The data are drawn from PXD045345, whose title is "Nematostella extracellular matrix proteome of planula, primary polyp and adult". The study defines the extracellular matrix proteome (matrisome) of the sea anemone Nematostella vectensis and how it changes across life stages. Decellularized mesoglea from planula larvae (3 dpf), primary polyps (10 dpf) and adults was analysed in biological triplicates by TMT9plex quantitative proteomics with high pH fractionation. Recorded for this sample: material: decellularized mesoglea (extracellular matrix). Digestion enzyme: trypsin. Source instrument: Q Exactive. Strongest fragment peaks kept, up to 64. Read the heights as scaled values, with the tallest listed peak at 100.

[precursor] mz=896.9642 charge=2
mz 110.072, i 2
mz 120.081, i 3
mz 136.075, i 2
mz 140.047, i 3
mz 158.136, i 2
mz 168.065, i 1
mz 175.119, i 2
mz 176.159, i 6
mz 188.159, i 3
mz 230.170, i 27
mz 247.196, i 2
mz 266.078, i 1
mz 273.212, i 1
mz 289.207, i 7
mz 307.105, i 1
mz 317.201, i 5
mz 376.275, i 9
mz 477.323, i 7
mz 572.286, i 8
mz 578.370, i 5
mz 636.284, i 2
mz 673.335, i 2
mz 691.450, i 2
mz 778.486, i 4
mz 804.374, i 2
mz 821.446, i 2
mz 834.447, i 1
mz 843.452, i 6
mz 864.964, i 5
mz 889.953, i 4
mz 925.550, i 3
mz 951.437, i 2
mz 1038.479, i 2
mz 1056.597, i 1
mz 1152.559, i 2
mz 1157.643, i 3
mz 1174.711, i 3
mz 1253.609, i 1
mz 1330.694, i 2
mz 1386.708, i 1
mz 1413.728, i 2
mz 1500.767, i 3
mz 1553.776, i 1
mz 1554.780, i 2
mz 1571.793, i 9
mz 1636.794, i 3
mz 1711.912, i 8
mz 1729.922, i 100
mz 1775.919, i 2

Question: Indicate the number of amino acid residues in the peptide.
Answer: Residues: 12.

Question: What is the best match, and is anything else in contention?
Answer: (+229.16)-SM(+15.99)GDTMFSLTTK(+229.16) [0.99]

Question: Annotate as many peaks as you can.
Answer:
120.081: imm F
230.170: cleaved tag
289.207: a1
317.201: b1
376.275: y1
477.323: y2
572.286: b4-64
578.370: y3
636.284: b4
673.335: b5-64
691.450: y4
778.486: y5
804.374: b6-64
864.964: precursor-64^2
925.550: y6
951.437: b7-64
1038.479: b8-64
1056.597: y7
1157.643: y8

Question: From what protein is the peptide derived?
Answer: Sorting nexin-2 (NEMVEDRAFT_v1g134716, A7SW17), residues 159 to 170.

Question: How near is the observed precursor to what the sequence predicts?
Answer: The mass error is -0.8 ppm, as the calculated m/z is 896.9649.

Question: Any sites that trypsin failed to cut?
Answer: Zero.

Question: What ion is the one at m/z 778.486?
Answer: Identity of m/z 778.486: y5 - the last 5 residues (SLTTK), charge 1+.